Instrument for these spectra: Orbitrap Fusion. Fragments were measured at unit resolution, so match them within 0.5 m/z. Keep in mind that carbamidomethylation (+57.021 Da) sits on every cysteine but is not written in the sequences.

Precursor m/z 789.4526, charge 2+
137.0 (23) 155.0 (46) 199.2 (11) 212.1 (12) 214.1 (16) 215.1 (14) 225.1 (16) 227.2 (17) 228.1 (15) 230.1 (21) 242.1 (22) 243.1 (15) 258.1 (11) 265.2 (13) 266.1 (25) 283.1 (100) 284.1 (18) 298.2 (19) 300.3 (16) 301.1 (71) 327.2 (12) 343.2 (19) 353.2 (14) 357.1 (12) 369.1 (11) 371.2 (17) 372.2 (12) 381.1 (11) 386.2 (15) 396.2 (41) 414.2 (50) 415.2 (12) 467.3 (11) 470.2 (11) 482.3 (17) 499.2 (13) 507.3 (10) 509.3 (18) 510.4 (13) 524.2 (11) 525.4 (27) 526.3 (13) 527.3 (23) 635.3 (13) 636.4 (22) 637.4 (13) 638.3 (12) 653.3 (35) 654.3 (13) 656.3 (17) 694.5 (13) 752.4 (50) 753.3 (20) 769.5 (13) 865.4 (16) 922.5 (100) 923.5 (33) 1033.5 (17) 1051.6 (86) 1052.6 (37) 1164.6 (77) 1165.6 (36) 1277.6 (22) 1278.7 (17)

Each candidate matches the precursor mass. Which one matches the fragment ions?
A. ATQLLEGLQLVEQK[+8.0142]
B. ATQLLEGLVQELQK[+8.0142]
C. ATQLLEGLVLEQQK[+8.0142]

Candidate B, ATQLLEGLVQELQK[+8.0142].

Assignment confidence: secure
Annotated peaks:
* 283.1 = y2
* 396.2 = y3
* 525.4 = y4
* 653.3 = y5
* 752.4 = y6
* 865.4 = y7
* 922.5 = y8
* 1051.6 = y9
* 1164.6 = y10
* 301.1 = b3
* 414.2 = b4
* 527.3 = b5
* 656.3 = b6
* 137.0 = y1-H2O
* 265.2 = y2-H2O
* 266.1 = y2-NH3
* 507.3 = y4-H2O
* 635.3 = y5-H2O
* 1033.5 = y9-H2O
* 509.3 = b5-H2O
* 386.2 = a4
* 499.2 = a5
* 155.0 = y1 or b2-H2O
* 1277.6 = y11 or b12-H2O
* 415.2 = b4 isotope
* 654.3 = y5 isotope
* 753.3 = y6 isotope
* 923.5 = y8 isotope
* 1052.6 = y9 isotope
* 1165.6 = y10 isotope